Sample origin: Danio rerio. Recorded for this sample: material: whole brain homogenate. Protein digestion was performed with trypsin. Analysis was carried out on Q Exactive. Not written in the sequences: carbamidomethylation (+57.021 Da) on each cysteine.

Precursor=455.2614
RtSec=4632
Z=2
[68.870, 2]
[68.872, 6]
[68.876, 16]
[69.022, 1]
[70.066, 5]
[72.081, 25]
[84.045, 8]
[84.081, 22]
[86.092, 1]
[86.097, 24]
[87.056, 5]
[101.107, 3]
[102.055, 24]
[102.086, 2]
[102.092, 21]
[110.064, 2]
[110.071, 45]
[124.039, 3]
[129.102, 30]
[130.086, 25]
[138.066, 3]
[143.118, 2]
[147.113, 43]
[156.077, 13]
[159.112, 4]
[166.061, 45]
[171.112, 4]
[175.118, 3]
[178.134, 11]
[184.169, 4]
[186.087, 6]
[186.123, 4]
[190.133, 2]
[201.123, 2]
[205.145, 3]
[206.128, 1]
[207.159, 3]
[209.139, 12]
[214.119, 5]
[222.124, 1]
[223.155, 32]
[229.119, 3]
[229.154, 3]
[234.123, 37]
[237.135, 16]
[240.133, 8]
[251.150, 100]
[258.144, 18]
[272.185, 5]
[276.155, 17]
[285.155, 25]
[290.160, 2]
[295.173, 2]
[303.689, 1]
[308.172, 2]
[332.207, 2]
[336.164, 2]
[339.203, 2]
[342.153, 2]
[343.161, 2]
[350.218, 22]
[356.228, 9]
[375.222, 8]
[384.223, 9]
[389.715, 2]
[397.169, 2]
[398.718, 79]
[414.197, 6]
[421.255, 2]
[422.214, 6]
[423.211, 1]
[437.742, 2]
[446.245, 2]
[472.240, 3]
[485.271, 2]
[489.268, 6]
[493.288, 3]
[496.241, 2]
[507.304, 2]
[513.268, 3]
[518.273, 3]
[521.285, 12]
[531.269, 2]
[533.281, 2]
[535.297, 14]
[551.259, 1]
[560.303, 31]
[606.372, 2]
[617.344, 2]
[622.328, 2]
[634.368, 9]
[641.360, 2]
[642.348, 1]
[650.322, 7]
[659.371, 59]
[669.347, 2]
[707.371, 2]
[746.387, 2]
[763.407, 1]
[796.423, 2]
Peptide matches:
  LHVANVEK | 0.99
Modifications: none
Molecular formula: C40H68N12O12
Bonds covered: 7 of 7
Assignments: 72.081: immonium V, 84.045: immonium E-H2O, 84.081: immonium K-NH3, 86.097: immonium L/I, 87.056: immonium N, 101.107: immonium K, 102.055: immonium E, 110.071: immonium H, 129.102: y1-H2O, 130.086: y1-NH3, 143.118: internal-VA-CO, 147.113: y1, 171.112: internal-VA, 186.087: internal-AN, 186.123: internal-NV-CO, 201.123: internal-VE-CO, 209.139: internal-HV-CO, 214.119: internal-NV, 223.155: a2, 229.119: internal-VE, 237.135: internal-HV, 251.150: b2, 258.144: y2-H2O, 276.155: y2, 285.155: internal-VAN, 308.172: internal-HVA, 332.207: b3-H2O, 343.161: internal-NVE, 350.218: b3, 375.222: y3, 384.223: internal-VANV, 389.715: y7-H2O(2+), 398.718: y7(2+), 414.197: internal-ANVE, 421.255: b4, 422.214: internal-HVAN, 472.240: y4-NH3, 489.268: y4, 507.304: a5, 518.273: b5-NH3, 535.297: b5, 560.303: y5, 606.372: a6, 617.344: b6-NH3, 634.368: b6, 641.360: y6-H2O, 642.348: y6-NH3, 659.371: y6, 746.387: b7-NH3, 763.407: b7, 796.423: y7